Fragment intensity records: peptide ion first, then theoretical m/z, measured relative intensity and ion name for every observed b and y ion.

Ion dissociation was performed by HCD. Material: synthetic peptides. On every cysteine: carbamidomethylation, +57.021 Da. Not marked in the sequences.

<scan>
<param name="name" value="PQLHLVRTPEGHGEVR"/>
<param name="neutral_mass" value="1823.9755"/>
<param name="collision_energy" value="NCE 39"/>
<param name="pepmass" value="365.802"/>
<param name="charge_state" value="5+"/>
<masses>175.119 226.119 238.634 274.187 299.159 327.670 339.203 403.230 412.886 440.717 450.581 460.251 476.262 496.267 597.310 618.826 654.332 675.368 783.374 880.427</masses>
<heights>80 44 5 100 27 5 16 15 6 7 6 99 10 4 10 14 16 10 9 9</heights>
<ann>"y1" "b2" "b4 2+" "y2" "y5 2+" "y6 2+" "b3" "y3" "y11 3+" "y8 2+" "y12 3+" "y4" "b4" "y13 3+" "y5" "y11 2+" "y6" "y12 2+" "y7" "y8"</ann>
</scan>

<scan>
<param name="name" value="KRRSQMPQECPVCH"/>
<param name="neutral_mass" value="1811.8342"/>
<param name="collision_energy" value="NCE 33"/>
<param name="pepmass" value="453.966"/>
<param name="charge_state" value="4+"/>
<masses>156.077 256.618 263.150 264.672 285.203 295.501 316.107 328.701 336.633 338.187 381.201 394.221 415.176 434.545 441.304 442.748 506.777 512.229 571.298 651.314 672.259 801.302</masses>
<heights>33 29 4 1 1 7 50 2 4 7 3 29 12 1 1 12 77 65 100 3 2 1</heights>
<ann>"y1" "y4 2+" "b6 3+" "b4 2+" "b2" "b7 3+" "y2" "b5 2+" "y5 2+" "b8 3+" "b9 3+" "b6 2+" "y3" "b10 3+" "b3" "b7 2+" "b8 2+" "y4" "b9 2+" "b10 2+" "y5" "y6"</ann>
</scan>

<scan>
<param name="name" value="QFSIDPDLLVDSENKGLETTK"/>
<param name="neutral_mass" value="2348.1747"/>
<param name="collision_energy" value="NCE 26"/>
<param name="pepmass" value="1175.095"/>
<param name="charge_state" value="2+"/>
<masses>276.134 363.166 591.277 648.356 773.920 803.357 879.960 890.494 916.441 937.473 1019.537 1037.531 1106.569 1111.065 1221.596 1320.664 1758.912 1873.939</masses>
<heights>13 8 30 11 8 8 100 8 11 14 8 18 14 10 15 23 43 10</heights>
<ann>"b2" "b3" "b5" "y6" "y14 2+" "b7" "y16 2+" "y8" "b8" "y17 2+" "y9" "y19 2+" "y10" "y20 2+" "y11" "y12" "y16" "y17"</ann>
</scan>

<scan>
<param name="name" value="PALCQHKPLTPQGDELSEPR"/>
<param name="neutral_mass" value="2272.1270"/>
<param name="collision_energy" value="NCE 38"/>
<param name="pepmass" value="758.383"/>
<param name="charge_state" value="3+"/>
<masses>169.097 175.119 272.172 282.181 401.214 418.216 442.212 466.742 488.246 564.270 570.270 573.808 601.330 707.329 730.373 835.424 845.400 902.421 1030.480 1045.561 1127.533 1146.609 1228.580 1341.664 1438.717</masses>
<heights>54 18 100 17 4 7 7 2 13 14 10 3 17 22 36 20 9 45 17 3 56 4 8 2 19</heights>
<ann>"b2" "y1" "y2" "b3" "y3" "b7 2+" "b4" "b8 2+" "y4" "y10 2+" "b5" "b10 2+" "y5" "b6" "y6" "b7" "y7" "y8" "y9" "b9" "y10" "b10" "y11" "y12" "y13"</ann>
</scan>

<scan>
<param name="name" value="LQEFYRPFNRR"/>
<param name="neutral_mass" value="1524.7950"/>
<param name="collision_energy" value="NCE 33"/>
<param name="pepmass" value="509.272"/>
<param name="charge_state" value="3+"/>
<masses>175.119 242.150 331.220 345.196 371.193 423.246 504.778 578.312 642.833 681.324 706.863</masses>
<heights>52 20 2 4 3 2 10 32 100 2 52</heights>
<ann>"y1" "b2" "y2" "y5 2+" "b3" "y6 2+" "y7 2+" "y8 2+" "y9 2+" "b5" "y10 2+"</ann>
</scan>

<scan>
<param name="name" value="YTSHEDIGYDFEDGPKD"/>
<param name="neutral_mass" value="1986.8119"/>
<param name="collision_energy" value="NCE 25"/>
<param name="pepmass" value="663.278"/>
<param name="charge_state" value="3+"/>
<masses>134.045 262.140 265.118 266.124 359.193 367.143 404.180 416.214 452.196 461.693 489.209 531.241 533.727 543.225 571.735 591.241 618.252 660.284 733.279 807.352 818.842 846.363 862.358 903.384 912.882 922.379 1066.448 1085.442 1142.464 1181.475</masses>
<heights>4 2 5 1 9 9 12 37 3 5 3 36 3 10 2 17 6 46 36 58 2 33 7 73 6 100 14 18 21 24</heights>
<ann>"y1" "y2" "b2" "y5 2+" "y3" "b6 2+" "y7 2+" "y4" "b8 2+" "y8 2+" "b4" "y5" "b9 2+" "y9 2+" "y10 2+" "b10 2+" "b5" "y6" "b6" "y7" "y14 2+" "b7" "y15 2+" "b8" "y16 2+" "y8" "b9" "y9" "y10" "b10"</ann>
</scan>